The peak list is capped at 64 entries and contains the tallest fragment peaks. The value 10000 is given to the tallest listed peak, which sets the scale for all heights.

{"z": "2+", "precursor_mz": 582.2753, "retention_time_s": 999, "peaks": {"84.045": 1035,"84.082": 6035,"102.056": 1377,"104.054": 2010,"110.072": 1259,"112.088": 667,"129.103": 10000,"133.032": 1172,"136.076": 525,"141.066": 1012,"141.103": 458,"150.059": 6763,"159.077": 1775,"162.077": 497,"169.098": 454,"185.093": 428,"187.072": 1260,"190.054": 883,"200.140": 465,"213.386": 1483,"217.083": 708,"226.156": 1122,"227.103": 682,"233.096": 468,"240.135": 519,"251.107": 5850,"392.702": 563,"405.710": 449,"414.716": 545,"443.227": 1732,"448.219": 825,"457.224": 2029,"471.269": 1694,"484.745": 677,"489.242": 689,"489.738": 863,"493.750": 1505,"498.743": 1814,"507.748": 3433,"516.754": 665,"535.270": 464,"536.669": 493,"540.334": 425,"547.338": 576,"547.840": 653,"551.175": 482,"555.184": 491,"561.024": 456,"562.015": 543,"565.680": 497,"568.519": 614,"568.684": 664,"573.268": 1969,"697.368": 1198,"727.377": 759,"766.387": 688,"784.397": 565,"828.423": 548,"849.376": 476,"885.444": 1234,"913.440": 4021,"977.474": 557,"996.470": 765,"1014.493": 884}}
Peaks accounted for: 150.059 [y1 +M], 251.107 [y2 +T], 849.376 [y7], 977.474 [y8 +K], 489.242 [y8²⁺], 187.072 [b2 +GE], 471.269 [b4 +KR], 697.368 [b6 +PE], 784.397 [b7 +S], 392.702 [b7²⁺], 913.440 [b8 +E], 457.224 [b8²⁺], 1014.493 [b9 +T], 507.748 [b9²⁺], 233.096 [y2-H2O], 766.387 [b7-H2O], 448.219 [b8-H2O²⁺], 996.470 [b9-H2O], 498.743 [b9-H2O²⁺], 159.077 [a2], 885.444 [a8], 573.268 [p-H2O²⁺], 217.083 [int(ES)], 227.103 [int(PE)], 84.045 [immonium E-H2O], 84.082 [immonium K-NH3], 102.056 [immonium E], 104.054 [immonium M], 112.088 [immonium R-NH3]
Potential peptides:
1. GEKRPESETM [near certain]
Modifications: none; Formula: C46H78N14O19S; Monoisotopic mass: 1162.5288 Da; Share of listed intensity explained: 60%; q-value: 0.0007; Protein match: Nucleolar pre-ribosomal-associated protein 1 (URB1, O60287); Observed mass: 1162.536 Da; Residues the ladder does not order: G1-E2, P5-E6

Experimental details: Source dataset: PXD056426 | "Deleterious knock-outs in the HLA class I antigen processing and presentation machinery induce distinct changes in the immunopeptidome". This sample is of Homo sapiens origin. Enzyme field: none; sample not digested. The spectra come from Q Exactive HF, and fragmentation was by HCD.